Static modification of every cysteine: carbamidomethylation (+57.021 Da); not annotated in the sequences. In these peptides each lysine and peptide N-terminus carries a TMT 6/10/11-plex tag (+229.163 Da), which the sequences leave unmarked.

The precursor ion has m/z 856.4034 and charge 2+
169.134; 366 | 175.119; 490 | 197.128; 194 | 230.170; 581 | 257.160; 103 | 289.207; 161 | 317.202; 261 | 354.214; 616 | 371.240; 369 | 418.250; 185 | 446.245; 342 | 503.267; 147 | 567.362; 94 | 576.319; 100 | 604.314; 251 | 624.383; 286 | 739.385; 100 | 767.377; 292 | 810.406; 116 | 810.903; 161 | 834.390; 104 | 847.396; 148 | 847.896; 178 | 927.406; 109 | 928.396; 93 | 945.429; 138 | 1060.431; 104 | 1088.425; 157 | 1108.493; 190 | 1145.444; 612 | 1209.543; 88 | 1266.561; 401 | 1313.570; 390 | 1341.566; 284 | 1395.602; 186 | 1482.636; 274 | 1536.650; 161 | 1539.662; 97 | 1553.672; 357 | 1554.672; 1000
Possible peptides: unassigned
Measured neutral mass: 1710.792 Da

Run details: Organism(s): Homo sapiens. Digestion was done with trypsin. Acquisition details: instrument Q Exactive, fragmentation HCD.